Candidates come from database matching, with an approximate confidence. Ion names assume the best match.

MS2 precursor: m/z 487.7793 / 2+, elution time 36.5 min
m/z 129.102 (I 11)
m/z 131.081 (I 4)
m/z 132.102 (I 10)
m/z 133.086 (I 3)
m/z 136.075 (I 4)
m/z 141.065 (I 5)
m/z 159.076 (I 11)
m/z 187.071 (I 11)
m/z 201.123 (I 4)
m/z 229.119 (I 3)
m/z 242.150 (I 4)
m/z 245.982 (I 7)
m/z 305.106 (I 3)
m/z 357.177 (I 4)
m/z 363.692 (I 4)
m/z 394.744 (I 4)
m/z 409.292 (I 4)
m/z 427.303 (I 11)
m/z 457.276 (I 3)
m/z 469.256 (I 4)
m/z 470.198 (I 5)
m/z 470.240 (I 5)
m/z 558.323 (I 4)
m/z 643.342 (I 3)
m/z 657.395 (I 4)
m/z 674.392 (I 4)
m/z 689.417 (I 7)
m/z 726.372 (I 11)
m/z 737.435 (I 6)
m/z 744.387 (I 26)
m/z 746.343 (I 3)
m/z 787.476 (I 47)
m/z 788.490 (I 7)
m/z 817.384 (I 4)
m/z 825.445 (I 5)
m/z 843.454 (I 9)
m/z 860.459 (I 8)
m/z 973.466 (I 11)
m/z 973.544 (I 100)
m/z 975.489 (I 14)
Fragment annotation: 132.10 -> y1 | 159.08 -> a2 | 187.07 -> b2 | 363.69 -> b7-H2O^2 | 394.74 -> y7^2 | 457.28 -> int(VTKQ) | 643.34 -> b6 | 689.42 -> y6 | 726.37 -> b7-H2O | 744.39 -> b7 | 788.49 -> y7 | 825.45 -> b8-H2O | 843.45 -> b8
Top hit: GEVTKQTVL
Certainty: almost certain
Mods: none; Monoisotopic mass: 973.5444 Da; Precursor error: -0.4 ppm; Matched intensity: 28%; Bond coverage: 5 of 8; Organism: Homo sapiens; Order taken from the database: G1-E2, T4-Q6

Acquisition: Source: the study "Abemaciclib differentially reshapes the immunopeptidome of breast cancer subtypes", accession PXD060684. The analysed material came from Homo sapiens. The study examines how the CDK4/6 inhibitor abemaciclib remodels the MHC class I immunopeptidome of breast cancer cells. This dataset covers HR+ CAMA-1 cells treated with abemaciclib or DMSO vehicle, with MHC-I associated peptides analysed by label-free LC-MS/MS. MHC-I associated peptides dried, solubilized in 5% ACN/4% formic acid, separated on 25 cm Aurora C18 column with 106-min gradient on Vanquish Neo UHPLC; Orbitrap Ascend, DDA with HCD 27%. The sample: strain: CAMA-1; material: cell line; health: breast adenocarcinoma (HR+); treatment: abemaciclib. The experiment did not involve protease digestion of the sample. Spectrometer: LTQ FT.